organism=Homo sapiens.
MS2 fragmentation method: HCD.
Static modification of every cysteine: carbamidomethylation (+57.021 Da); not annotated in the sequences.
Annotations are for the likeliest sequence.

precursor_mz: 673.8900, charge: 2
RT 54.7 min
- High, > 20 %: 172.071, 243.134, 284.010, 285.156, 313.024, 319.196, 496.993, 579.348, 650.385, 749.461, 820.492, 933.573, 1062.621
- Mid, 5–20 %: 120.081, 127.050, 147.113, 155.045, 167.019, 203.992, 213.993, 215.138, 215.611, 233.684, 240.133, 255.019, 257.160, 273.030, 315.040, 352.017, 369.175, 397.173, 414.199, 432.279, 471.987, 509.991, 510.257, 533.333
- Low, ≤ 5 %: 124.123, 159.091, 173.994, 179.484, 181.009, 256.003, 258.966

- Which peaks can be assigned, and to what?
  147.113: y1+ +K
319.196: y3+ +TA
432.279: y4+ +L
579.348: y5+ +F
650.385: y6+ +A
749.461: y7+ +V
820.492: y8+ +A
933.573: y9+ +L
1062.621: y10+ +E
172.071: b2+ +GN
285.156: b3+ +L
414.199: b4+ +E
155.045: b2-NH3+
397.173: b4-NH3+
510.257: b5-NH3+
257.160: a3+
215.138: internal-LT
243.134: internal-LE
120.081: imm(F)

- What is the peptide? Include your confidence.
  GNLELAVAFLTAK (very high, 99%)